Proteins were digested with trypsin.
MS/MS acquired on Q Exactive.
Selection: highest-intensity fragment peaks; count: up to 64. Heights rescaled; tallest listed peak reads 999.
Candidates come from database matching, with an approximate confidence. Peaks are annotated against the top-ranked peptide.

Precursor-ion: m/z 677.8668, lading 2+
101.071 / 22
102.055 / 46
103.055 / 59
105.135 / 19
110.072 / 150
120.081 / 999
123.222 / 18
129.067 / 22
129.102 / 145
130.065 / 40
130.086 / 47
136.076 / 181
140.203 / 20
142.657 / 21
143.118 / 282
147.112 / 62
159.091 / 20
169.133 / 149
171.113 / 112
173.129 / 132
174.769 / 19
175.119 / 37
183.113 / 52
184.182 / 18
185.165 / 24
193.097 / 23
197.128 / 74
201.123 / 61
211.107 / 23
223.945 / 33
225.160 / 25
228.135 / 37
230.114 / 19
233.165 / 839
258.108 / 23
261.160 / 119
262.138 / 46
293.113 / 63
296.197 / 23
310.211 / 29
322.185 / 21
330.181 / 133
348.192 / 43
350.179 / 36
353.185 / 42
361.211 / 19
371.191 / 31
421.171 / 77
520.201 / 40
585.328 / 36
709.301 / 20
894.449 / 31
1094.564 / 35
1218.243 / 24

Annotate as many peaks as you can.
101.071 is imm. Q; 102.055 is imm. E; 120.081 is imm. F; 129.102 is y1-H2O; 130.086 is y1-NH3; 136.076 is imm. Y; 147.112 is y1; 173.129 is internal IS-CO; 183.113 is internal IS-H2O; 201.123 is internal IS; 230.114 is internal EQ-CO; 233.165 is a2; 258.108 is internal EQ; 261.160 is b2; 262.138 is y2; 293.113 is internal YE; 330.181 is b3-H2O; 348.192 is b3; 361.211 is y3; 371.191 is internal EQL; 421.171 is internal YEQ; 585.328 is y5-NH3; 894.449 is y7; 1094.564 is y9

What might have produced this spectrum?
FISIYEQLVDK - 99%

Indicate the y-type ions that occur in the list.
y1, y2, y3, y7 and y9.

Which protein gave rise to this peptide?
Trehalose operon repressor (treR, A0A0B6AK78), residues 6 to 16.

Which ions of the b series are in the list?
b2 and b3.

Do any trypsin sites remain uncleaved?
The peptide contains none.